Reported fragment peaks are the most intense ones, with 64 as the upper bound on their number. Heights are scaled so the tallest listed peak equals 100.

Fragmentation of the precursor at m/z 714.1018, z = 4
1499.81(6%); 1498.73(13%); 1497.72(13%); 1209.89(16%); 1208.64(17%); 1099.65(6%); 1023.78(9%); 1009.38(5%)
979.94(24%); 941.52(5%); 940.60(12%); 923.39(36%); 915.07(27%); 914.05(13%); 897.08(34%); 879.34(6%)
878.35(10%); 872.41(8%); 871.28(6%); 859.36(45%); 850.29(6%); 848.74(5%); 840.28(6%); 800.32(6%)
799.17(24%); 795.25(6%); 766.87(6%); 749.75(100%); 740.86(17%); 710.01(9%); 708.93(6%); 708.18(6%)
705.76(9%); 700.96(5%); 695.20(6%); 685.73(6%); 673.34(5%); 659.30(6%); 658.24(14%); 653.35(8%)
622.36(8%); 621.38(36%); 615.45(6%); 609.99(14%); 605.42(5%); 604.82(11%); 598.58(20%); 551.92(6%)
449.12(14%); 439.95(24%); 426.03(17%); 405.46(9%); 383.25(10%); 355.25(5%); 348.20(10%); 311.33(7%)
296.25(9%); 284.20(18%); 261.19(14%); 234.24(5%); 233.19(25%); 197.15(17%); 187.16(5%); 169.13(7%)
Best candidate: PFHTDNPSIQGQWHPFTNKPTTFR
Probability: 0.90
Molecular formula: C131H185N37O36
Calculated monoisotopic mass: 2852.3783 Da
Precursor mass error: -0.1 ppm
Intensity explained: 36%
Bonds covered: 7 of 23
Annotated peaks: 311.33 -> y5(2+), 405.46 -> b7(2+) or y3-H2O, 449.12 -> b8(2+), 621.38 -> y5, 622.36 -> y5 13C, 710.01 -> p-H2O(4+), 749.75 -> y6, 766.87 -> y12(2+), 850.29 -> y14-H2O(2+), 859.36 -> y14(2+), 923.39 -> y15(2+), 979.94 -> y16(2+), 1208.64 -> y10

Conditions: The study's record names Homo sapiens and Human coronavirus OC43. Experimental condition: strain: HEK293; material: cells. The digesting enzyme was trypsin. Instrument: Orbitrap Fusion Lumos, HCD. MS2 resolution: low (0.5 m/z tolerance).